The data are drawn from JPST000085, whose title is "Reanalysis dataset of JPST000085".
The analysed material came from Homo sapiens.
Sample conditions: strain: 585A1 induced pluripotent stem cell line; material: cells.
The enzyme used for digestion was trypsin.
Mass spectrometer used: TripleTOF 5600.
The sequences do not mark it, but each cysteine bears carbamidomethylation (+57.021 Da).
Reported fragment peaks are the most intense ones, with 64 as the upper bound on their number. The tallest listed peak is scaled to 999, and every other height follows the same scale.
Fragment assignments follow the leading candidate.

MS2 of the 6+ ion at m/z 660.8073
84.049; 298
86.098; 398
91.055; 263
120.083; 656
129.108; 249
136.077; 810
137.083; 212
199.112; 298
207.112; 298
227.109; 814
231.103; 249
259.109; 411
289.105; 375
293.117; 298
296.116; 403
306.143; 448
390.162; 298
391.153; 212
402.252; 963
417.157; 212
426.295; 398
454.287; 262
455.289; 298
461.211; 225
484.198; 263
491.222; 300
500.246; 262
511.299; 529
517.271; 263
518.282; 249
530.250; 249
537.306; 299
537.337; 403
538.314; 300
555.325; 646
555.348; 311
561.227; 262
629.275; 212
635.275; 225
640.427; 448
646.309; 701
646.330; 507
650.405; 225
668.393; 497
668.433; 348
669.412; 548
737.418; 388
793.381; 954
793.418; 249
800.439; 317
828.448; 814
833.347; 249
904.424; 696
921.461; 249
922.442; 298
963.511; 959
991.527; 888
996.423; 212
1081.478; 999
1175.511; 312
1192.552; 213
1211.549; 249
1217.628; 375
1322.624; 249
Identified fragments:
m/z 402.25: y3
m/z 517.27: y4
m/z 646.31: y5
m/z 793.38: y6
m/z 1081.48: y8
m/z 1322.62: y10
m/z 1211.55: y20++
m/z 555.33: b5
m/z 828.45: b7
m/z 500.25: y4-NH3
m/z 904.42: y7-NH3
m/z 537.31: b5-H2O
m/z 650.41: b6-H2O
m/z 306.14: AAY internal
m/z 417.16: QCQ internal
m/z 635.28: PEYTGS internal
m/z 86.10: immonium L/I
m/z 120.08: immonium F
m/z 136.08: immonium Y
Peptide candidates:
1) RSPLTICYPEYTGSNTYEEAAAYIQCQFEDLNR | probable, 90%
Modifications: only the fixed ones; Chemical formula: C172H255N45O59S2; Monoisotopic mass: 3958.7778 Da; Error: +5.6 ppm; Bonds covered: 9 of 32; Protein: Guanine nucleotide-binding protein G(i) subunit alpha-3 (GNAI3, P08754); Position in protein: 280-312; Stretches of unproven order: R1-T5, I6-C7, Y8-G13, S14-Y23, I24-Q25, C26-Q27, L31-R33